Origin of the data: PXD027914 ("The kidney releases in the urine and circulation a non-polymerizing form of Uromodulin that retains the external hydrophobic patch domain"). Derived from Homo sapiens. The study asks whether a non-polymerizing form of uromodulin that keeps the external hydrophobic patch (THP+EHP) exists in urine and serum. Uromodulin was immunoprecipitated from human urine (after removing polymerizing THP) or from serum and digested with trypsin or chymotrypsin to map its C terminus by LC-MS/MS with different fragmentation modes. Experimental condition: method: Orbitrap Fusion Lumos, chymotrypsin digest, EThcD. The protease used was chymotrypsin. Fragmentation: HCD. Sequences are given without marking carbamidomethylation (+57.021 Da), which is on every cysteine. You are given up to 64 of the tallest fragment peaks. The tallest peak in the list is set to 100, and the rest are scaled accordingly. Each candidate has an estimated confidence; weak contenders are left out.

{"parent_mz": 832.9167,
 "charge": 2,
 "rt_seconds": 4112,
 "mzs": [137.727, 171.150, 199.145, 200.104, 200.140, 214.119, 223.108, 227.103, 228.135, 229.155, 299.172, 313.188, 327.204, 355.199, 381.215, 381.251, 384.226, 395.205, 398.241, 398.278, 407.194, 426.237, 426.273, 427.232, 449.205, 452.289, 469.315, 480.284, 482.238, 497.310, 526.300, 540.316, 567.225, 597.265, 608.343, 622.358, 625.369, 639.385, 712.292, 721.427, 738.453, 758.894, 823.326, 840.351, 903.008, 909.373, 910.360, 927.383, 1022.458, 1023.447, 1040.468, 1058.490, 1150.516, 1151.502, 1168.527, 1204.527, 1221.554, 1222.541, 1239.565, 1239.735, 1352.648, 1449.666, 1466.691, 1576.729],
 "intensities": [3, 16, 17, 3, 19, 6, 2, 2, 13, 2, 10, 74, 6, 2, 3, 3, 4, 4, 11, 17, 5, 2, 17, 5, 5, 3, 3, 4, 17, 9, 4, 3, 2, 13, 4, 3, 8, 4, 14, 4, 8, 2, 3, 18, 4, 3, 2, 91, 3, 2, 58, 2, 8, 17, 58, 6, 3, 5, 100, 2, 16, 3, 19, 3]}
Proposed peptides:
- VVNIAQLSQDDSGRY (confidence 99%)
PTMs: none; Elemental formula: C70H113N21O26; Monoisotopic mass: 1663.8166 Da; Precursor error: +1.4 ppm; Intensity explained: 91%; Protein's organism: Homo sapiens; Stretches of unproven order: G13-Y15
Fragment ions: a2 171.150; b2 199.145; AQ internal 200.104; NI-CO internal 200.140; VN internal 214.119; NI internal 228.135; NIA internal 299.172; b3 313.188; VNI internal 327.204; y3 395.205; VNIA internal 398.241; a4 398.278; b4 426.273; NIAQ internal 427.232; a5 469.315; b5-NH3 480.284; y4 482.238; b5 497.310; y5 597.265; b6-NH3 608.343; b6 625.369; y6 712.292; b7-NH3 721.427; b7 738.453; y7-NH3 823.326; y7 840.351; y8-H2O 909.373; y8-NH3 910.360; y8 927.383; y9-H2O 1022.458; y9-NH3 1023.447; y9 1040.468; y10-H2O 1150.516; y10-NH3 1151.502; y10 1168.527; y11-H2O 1221.554; y11-NH3 1222.541; y11 1239.565; y12 1352.648; y13-NH3 1449.666; y13 1466.691